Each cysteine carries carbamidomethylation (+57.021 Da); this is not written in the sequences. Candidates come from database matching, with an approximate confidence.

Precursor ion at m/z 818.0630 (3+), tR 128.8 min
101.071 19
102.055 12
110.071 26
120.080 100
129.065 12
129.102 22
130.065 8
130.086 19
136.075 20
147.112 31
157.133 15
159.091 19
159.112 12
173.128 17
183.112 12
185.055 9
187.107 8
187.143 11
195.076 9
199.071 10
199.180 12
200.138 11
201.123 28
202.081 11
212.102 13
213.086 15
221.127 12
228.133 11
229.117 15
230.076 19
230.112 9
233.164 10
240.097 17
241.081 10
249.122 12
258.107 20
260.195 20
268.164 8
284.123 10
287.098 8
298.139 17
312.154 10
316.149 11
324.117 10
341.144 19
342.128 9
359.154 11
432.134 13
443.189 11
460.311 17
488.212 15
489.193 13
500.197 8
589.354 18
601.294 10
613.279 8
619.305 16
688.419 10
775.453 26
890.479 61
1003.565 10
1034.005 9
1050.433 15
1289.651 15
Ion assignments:
147.11 y1 +K
260.20 y2 +I
187.14 y3++ +L
460.31 y4 +S
589.35 y5 +E
688.42 y6 +V
775.45 y7 +S
890.48 y8 +D
1003.57 y9 +L
1289.65 y12 +GDN
258.11 b2 +QE
359.15 b3 +T
619.31 b5 +FL
1050.43 b9
129.10 y1-H2O
130.09 y1-NH3
240.10 b2-H2O
241.08 b2-NH3
341.14 b3-H2O
342.13 b3-NH3
488.21 b4-H2O
489.19 b4-NH3
601.29 b5-H2O
101.07 a1
230.11 a2
159.11 int. SV-CO
173.13 int. LS-CO
183.11 int. LS-H2O
187.11 int. SV
200.14 int. NL-CO
201.12 int. LS
202.08 int. SN
221.13 int. TF-CO
228.13 int. NL
229.12 int. DL
230.08 int. ND
249.12 int. TF
287.10 int. GDN
298.14 int. LDS-H2O
316.15 int. LDS
432.13 int. SNDD
102.06 immonium E
120.08 immonium F
Suggested sequence: QETFLSNDDLGDNLDSVESLIK - secure, 99%
Molecular formula: C104H166N26O42
Error: +0.8 ppm
Bonds covered: 14 of 21
Protein match: BMA-SPC-1 (Bma-spc-1, A0A0H5S2L4)
Location: 503-524
Neutral mass: 2451.167 Da
Residues whose order the peaks leave open: Q1-E2, F4-L5, S6-D9, G11-N13

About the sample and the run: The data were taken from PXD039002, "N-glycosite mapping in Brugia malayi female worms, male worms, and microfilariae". The sample derives from Brugia malayi. Recorded for this sample: material: microfilariae; time: microfilariae; treatment: PNGase F deglycosylation in 18O water; extract: total tryptic peptides (no enrichment). The peptides come from proteins digested with trypsin. Instrument used: Q Exactive. Fragmentation used: HCD.